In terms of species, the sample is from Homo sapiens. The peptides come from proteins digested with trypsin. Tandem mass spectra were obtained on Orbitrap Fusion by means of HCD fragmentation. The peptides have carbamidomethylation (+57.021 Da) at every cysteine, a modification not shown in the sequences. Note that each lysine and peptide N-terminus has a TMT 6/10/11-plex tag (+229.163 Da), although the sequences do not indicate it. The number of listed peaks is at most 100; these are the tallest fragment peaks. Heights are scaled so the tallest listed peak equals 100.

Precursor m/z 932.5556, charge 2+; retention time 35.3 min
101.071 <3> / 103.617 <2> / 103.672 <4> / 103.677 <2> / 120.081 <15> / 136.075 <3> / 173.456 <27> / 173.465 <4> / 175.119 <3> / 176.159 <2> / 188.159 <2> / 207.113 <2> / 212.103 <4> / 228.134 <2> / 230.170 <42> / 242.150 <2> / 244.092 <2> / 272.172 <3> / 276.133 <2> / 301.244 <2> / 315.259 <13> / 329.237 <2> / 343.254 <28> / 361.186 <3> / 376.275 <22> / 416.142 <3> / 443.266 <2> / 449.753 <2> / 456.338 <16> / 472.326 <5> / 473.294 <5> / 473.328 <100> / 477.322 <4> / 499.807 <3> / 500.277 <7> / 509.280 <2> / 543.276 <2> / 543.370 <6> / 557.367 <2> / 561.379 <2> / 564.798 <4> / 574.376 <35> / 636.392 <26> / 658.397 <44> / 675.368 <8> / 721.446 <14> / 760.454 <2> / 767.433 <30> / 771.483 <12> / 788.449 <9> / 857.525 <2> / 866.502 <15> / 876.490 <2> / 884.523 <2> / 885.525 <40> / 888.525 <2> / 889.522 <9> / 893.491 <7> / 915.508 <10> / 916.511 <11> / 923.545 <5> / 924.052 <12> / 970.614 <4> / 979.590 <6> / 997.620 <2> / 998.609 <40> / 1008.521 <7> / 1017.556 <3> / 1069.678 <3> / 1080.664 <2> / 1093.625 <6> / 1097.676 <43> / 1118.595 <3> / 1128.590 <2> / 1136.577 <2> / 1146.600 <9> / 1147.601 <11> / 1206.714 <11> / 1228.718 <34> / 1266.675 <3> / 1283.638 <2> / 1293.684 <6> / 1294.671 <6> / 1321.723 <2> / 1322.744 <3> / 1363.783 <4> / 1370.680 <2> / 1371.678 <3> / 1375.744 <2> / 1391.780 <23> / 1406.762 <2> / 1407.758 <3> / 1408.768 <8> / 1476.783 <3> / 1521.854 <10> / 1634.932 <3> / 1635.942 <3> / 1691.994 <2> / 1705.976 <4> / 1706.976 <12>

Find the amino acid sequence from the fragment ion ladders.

Precursor: m/z 932.5556; charge: 2+; neutral mass: 1863.097 Da.

Reading the y ions from the C-terminus, with water plus a proton (19.018) as the start:
y1 376.275: +357.257 = K(+229.16)
y2 473.328: +97.053 = P
y3 636.392: +163.064 = Y
y4 767.433: +131.041 = M
y5 866.502: +99.069 = V
y6 979.590: +113.088 = L/I
y7 1093.625: +114.035 = N
y8 1206.714: +113.089 = L/I
y10 1408.768: +202.054 = perhaps D + S (order unknown)
y11 1521.854: +113.086 = L/I
Intact peptide (MH+) less the final y ion: 342.25 = L/I with the terminal +229.16

b ladder, read from the N-terminal end, beginning with a proton (1.007):
b1 343.254: +342.247 = L/I with the terminal +229.16
b2 456.338: +113.084 = L/I
b3 543.370: +87.032 = S
b4 658.397: +115.027 = D
b5 771.483: +113.086 = L/I
b6 885.525: +114.042 = N
b7 998.609: +113.084 = L/I
b8 1097.676: +99.067 = V
b9 1228.718: +131.042 = M
b10 1391.780: +163.062 = Y
MH+ minus water minus the last b ion: 454.31 = perhaps K(+229.16) + P (order unknown)

The spectrum matches ILSDLNLVMYPK, whose calculated mass is 1863.095 Da. The steps do not tell L from I, so the letters chosen there are not shown by the ladders.

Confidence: 0.99
Assigned peaks: 473.328 [y(2)], 658.397 [b(4)], 1097.676 [b(8)], 230.170 [cleaved tag], 998.609 [b(7)], 885.525 [b(6)], 1228.718 [b(9)], 767.433 [y(4)], 343.254 [b(1)], 636.392 [y(3)], 1391.780 [b(10)], 376.275 [y(1)], 456.338 [b(2)], 866.502 [y(5)], 315.259 [a(1)], 771.483 [b(5)], 1206.714 [y(8)], 1521.854 [y(11)], 1408.768 [y(10)], 1093.625 [y(7)], 979.590 [y(6)], 543.370 [b(3)], 923.545 [precursor-H2O++], 970.614 [a(7)], 1363.783 [a(10)], 136.075 [immonium Y], 1069.678 [a(8)], 857.525 [a(6)], 228.134 [int. LN]